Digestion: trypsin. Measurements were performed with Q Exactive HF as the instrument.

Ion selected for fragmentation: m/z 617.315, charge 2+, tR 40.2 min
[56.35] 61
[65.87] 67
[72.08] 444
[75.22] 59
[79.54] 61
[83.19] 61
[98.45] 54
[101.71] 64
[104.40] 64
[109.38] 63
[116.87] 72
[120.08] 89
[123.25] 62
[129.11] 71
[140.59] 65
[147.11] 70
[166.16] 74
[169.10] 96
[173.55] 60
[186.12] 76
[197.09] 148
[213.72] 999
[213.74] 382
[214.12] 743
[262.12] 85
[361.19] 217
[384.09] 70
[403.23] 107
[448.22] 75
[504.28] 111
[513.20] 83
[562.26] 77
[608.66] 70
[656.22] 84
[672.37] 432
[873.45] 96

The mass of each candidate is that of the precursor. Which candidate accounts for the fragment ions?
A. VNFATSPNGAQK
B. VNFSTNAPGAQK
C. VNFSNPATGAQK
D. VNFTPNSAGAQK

C. The number of matched b and y ions is 5 for A, 6 for B, 9 for C and 5 for D.

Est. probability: 99%
Peak annotations: 147.11 = y1, 403.23 = y4, 504.28 = y5, 672.37 = y7, 873.45 = y9, 214.12 = b2, 361.19 = b3, 448.22 = b4, 562.26 = b5, 197.09 = b2-NH3, 186.12 = a2, 169.10 = internal PA, 262.12 = internal NF, 72.08 = Imm-V, 120.08 = Imm-F